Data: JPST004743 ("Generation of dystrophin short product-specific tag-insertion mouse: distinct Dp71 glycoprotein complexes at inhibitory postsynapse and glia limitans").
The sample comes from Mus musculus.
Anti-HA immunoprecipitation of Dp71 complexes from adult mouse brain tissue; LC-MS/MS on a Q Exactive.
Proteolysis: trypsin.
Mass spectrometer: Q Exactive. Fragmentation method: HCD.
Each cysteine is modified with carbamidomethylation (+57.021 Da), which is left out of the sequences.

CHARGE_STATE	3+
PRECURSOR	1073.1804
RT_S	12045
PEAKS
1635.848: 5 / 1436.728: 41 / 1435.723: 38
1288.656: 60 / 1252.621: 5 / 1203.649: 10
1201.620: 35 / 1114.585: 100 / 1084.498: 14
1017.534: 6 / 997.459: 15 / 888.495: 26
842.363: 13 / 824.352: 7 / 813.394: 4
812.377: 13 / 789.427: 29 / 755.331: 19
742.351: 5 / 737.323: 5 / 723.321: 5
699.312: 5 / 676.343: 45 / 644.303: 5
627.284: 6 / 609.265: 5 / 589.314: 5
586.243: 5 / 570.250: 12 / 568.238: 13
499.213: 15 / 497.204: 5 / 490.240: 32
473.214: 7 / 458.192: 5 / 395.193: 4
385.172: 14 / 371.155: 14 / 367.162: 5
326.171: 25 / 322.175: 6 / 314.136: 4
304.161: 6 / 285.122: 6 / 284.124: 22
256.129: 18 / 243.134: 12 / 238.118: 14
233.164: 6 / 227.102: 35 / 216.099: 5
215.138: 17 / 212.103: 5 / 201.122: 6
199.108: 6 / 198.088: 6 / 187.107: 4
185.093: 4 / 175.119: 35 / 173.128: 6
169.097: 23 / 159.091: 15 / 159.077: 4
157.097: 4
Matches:
1. ELPASEGGAGQSPADSGASLFSSPEVLSVWER: very strong, 99%
Formula: C139H213N37O51; Calculated monoisotopic mass: 3216.5211 Da; Intensity explained: 83%; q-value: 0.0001; Protein's organism: Mus musculus; Measured neutral mass: 3216.519 Da
Fragment assignments:
- 157.097: SP-CO internal
- 159.077: AS internal
- 159.091: immonium W
- 169.097: PA internal
- 173.128: SL-CO internal
- 175.119: y1
- 185.093: SP internal
- 187.107: SV internal
- 198.088: QS-H2O internal
- 199.108: PE-CO internal
- 201.122: SL internal
- 215.138: a2
- 216.099: QS internal
- 227.102: PE internal
- 238.118: PAS-H2O internal
- 243.134: b2
- 256.129: PAS internal
- 284.124: PAD internal
- 304.161: y2
- 314.136: SPE internal
- 322.175: b3-H2O
- 326.171: PEV internal
- 371.155: SPAD internal
- 385.172: PASE internal
- 473.214: y3-NH3
- 490.240: y3
- 499.213: PASEGG internal
- 589.314: y4
- 676.343: y5
- 789.427: y6
- 812.377: b9
- 888.495: y7
- 997.459: b11
- 1017.534: y8
- 1084.498: b12
- 1114.585: y9
- 1201.620: y10
- 1288.656: y11
- 1435.723: y12
- 1436.728: y12 M+1
- 1635.848: y14